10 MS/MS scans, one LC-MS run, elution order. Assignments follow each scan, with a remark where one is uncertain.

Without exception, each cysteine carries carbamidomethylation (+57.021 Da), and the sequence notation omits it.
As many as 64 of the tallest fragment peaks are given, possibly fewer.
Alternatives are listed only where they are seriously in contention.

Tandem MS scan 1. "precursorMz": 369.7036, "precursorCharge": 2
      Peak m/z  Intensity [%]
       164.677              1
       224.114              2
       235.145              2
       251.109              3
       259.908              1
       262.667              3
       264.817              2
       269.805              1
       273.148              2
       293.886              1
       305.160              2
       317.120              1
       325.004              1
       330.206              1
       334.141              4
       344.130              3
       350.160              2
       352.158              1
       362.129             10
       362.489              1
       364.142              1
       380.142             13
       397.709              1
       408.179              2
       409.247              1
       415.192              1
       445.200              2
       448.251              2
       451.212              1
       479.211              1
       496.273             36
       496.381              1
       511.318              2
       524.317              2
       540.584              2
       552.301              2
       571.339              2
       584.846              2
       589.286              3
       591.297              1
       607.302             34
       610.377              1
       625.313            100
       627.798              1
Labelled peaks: no ion series assigned
Hits: no reliable match
Neutral mass: 737.393 Da

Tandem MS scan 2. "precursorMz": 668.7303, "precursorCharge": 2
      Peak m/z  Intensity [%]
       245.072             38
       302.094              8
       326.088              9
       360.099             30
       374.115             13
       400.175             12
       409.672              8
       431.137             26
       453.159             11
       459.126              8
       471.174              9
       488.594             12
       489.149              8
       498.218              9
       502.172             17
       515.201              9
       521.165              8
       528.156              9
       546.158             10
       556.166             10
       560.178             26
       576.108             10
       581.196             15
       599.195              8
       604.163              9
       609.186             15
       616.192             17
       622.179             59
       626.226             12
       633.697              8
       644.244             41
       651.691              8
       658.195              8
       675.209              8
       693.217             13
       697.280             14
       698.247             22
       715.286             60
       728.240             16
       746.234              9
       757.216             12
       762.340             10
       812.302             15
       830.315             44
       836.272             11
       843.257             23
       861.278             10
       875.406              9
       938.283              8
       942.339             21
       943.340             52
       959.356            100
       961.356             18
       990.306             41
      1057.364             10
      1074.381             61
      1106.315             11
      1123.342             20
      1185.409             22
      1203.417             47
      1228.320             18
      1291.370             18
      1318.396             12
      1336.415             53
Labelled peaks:
- b9, 959.36
- b10, 1074.38
- b7, 715.29
- y5, 622.18
- b11, 1203.42
- b8, 830.32
- b6, 644.24
- y2-H2O, 245.07
- y3-H2O, 360.10
- int(ADDE), 431.14
- b7-NH3, 698.25
- b11-H2O, 1185.41
- b9-NH3, 942.34
- y10, 1123.34
- b8-H2O, 812.30
- b7-H2O, 697.28
- int(EDE), 374.12
- y6, 693.22
- b6-H2O, 626.23
- b4, 400.18
- b10-NH3, 1057.36
- b5, 515.20
- y5-H2O, 604.16
- y6-H2O, 675.21
- y4-H2O, 489.15
- int(ADD), 302.09
Hits:
* NVADDEADEDED, probability 0.99
Neutral mass: 1335.446 Da
Stretches of unproven order: N1-V2, A3-D4

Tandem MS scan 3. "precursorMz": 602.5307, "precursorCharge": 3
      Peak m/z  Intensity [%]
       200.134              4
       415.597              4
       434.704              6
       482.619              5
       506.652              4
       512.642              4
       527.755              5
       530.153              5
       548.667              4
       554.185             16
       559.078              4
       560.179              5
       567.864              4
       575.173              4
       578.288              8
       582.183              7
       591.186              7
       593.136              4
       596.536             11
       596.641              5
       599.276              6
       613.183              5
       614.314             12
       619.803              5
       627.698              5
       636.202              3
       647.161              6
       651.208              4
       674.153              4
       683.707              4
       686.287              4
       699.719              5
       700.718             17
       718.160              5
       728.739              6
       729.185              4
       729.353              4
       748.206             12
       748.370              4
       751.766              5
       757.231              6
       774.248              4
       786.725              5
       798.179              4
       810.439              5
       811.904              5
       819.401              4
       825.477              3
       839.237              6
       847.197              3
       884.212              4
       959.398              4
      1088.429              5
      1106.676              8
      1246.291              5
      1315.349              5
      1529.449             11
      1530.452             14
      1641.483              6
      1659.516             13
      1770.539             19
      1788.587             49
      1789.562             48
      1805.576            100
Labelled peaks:
- p, 1805.58
- b13, 1530.45
- b6, 614.31
- p-H2O+++, 596.54
- b14-NH3, 1641.48
- b13-NH3++, 757.23
- y5, 718.16
- b10, 1088.43
- b9, 959.40
- b7, 729.35
- y6, 847.20
Hits:
* KALEGDDDDEEEMQE and an iron(III) ion in place of three protons (+52.911 Da), position not fixed by the fragments, probability 0.40
Neutral mass: 1804.570 Da

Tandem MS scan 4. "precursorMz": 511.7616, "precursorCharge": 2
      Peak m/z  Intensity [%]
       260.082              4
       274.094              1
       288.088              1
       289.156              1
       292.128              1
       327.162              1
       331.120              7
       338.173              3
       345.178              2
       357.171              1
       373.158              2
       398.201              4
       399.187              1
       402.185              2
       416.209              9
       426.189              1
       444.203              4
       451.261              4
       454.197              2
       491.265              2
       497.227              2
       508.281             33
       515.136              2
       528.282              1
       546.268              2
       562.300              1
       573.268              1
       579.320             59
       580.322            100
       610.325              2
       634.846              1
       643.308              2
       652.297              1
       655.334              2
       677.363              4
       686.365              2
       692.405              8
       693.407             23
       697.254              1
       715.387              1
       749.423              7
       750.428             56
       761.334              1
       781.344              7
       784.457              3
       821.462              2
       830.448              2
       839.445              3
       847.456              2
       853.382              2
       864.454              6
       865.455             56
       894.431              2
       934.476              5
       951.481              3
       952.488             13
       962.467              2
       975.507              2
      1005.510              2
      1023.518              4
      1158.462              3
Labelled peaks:
- y5, 579.32
- y4, 508.28
- a5, 416.21
- y6, 692.41
- b4, 331.12
- y7, 749.42
- y8, 864.45
- y3, 451.26
- b5, 444.20
- y9, 951.48
- y2, 338.17
- b6-H2O, 497.23
- y4-NH3, 491.27
- b5-H2O, 426.19
- y5-NH3, 562.30
- int(DGIA), 357.17
Hits:
* ASDGIAGLYR, probability 0.99
Neutral mass: 1021.509 Da
Stretches of unproven order: Y9-R10

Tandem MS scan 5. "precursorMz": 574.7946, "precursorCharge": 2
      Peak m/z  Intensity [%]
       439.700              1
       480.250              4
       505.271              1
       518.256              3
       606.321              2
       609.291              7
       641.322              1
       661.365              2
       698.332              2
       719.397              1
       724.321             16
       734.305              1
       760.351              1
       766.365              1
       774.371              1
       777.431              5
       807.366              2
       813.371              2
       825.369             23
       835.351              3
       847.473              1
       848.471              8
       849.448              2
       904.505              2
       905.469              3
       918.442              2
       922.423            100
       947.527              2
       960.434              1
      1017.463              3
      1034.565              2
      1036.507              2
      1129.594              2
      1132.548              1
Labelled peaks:
- y8, 922.42
- y7, 825.37
- y6, 724.32
- y5, 609.29
- y4, 480.25
- y9++, 518.26
- y7-H2O, 807.37
Hits:
* IIPTDETFGR, probability 0.99
Neutral mass: 1147.575 Da
Stretches of unproven order: T7-R10

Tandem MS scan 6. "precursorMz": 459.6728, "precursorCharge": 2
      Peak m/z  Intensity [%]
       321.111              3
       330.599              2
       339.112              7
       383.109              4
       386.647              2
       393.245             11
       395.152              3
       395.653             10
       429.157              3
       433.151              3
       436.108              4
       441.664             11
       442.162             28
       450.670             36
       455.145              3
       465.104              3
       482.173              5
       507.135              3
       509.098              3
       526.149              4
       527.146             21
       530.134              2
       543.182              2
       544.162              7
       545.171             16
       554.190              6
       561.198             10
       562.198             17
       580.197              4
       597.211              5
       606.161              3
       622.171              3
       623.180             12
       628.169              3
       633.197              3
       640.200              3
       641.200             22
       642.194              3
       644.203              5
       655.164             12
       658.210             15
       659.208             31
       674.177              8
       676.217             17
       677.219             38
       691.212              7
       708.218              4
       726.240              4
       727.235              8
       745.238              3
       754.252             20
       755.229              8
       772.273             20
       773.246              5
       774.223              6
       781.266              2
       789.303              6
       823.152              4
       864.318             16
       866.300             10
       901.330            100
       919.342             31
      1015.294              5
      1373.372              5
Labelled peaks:
- p-H2O++, 450.67
- y6-NH3, 772.27
- y5, 676.22
- y5-H2O, 658.21
- b5-H2O, 655.16
- y3, 393.25
- y4, 561.20
- y4-NH3, 544.16
- y6, 789.30
- y6++, 395.15
- y6-NH3++, 386.65
- y4-H2O, 543.18
Hits:
* ELDDFVK with an iron(III) ion in place of three protons (+52.911 Da); the site is not settled, probability 0.90
Neutral mass: 917.331 Da

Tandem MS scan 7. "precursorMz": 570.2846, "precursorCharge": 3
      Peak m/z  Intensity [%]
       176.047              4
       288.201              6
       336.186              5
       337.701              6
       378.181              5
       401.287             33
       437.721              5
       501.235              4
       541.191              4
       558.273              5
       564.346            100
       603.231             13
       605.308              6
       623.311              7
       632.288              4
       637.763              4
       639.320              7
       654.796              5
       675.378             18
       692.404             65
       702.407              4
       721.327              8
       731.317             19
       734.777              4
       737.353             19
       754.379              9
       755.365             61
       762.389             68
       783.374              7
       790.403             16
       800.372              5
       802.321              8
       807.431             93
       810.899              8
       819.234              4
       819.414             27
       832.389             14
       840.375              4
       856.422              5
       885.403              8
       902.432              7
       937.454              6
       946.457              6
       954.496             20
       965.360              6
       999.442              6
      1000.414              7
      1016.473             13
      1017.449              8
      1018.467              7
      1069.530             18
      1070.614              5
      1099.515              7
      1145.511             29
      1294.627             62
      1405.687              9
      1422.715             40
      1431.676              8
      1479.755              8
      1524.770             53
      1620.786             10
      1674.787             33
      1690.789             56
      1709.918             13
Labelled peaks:
- y4, 564.35
- y6, 807.43
- y12++, 762.39
- y5, 692.40
- y10, 1294.63
- b7, 755.37
- y11, 1422.72
- y3, 401.29
- b10, 1145.51
- y13++, 819.41
- y7, 954.50
- b7-H2O, 737.35
- y5-NH3, 675.38
- y8, 1069.53
- y6-NH3, 790.40
- y13-NH3, 1620.79
- y11-NH3, 1405.69
- y13-NH3++, 810.90
- b8-NH3, 885.40
- b9, 1017.45
- b6-NH3, 623.31
- b9-NH3, 1000.41
- b8, 902.43
- b9-H2O, 999.44
- y2, 288.20
- b7++, 378.18
- b11++, 654.80
Hits:
* ANTKPQDFDQYILR, probability 0.99
Neutral mass: 1707.832 Da
Stretches of unproven order: P5-Q6, L13-R14

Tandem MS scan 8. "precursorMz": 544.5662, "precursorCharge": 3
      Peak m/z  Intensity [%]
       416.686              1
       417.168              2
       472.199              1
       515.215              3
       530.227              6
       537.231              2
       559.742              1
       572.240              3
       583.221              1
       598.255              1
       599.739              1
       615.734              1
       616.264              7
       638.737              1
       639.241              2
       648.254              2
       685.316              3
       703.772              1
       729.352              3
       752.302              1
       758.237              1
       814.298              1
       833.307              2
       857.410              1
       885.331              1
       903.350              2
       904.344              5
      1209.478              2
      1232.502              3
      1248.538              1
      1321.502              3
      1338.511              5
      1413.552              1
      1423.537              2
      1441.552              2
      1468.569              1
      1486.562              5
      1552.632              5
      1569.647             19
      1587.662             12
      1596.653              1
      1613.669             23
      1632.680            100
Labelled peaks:
- b5, 616.26
- b12, 1338.51
- b12-NH3, 1321.50
- b4, 515.22
- y11, 1232.50
- b6, 729.35
- b11, 1209.48
- y8, 903.35
- y8-H2O, 885.33
- y7-H2O, 814.30
- b5-H2O, 598.26
- b8, 857.41
- b13-NH3, 1468.57
Hits:
* RQDDTIAGIEGEFK with an iron(III) ion in place of three protons (+52.911 Da) (unlocalised), probability 0.40
Neutral mass: 1630.677 Da

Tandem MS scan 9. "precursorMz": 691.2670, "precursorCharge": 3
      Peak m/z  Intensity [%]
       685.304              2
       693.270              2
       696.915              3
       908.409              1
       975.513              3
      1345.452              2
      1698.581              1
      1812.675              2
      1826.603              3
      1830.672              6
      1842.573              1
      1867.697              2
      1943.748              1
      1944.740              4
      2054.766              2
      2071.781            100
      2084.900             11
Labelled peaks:
- y16, 1830.67
- y16-H2O, 1812.68
- y8, 908.41
- y17, 1943.75
Hits:
* GAIDLEENDGPPEEMGFAK, carrying an iron(III) ion in place of three protons (+52.911 Da) at an undetermined site, probability 0.40
Neutral mass: 2070.779 Da

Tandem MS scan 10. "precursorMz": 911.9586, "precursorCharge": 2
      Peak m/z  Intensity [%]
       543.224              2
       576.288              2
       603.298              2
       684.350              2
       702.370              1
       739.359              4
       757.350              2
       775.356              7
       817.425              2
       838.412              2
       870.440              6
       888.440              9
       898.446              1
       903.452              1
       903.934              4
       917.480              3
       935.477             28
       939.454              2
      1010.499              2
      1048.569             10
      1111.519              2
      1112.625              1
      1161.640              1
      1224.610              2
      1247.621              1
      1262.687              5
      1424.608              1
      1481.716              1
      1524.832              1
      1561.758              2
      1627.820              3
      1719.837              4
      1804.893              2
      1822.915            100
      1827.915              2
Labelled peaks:
- p, 1822.92
- y8, 935.48
- y9, 1048.57
- b8, 888.44
- b7, 775.36
- y11, 1262.69
- y6, 739.36
- y5, 576.29
- b7-H2O, 757.35
- p-NH3++, 903.45
- b11, 1247.62
- y10, 1161.64
Hits:
* WGTSETLLPVYQDVSK, probability 0.90
Neutral mass: 1821.903 Da
Stretches of unproven order: W1-E5, P9-V10, Q12-K16

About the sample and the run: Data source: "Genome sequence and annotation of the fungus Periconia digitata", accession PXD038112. The sample analysed here came from Periconia digitata. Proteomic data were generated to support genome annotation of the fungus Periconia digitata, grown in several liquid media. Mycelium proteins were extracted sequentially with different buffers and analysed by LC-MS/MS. Experimental condition: strain: Y3 (CNCM I-4278); material: mycelium. The proteins underwent trypsin digestion. Measured on timsTOF Pro.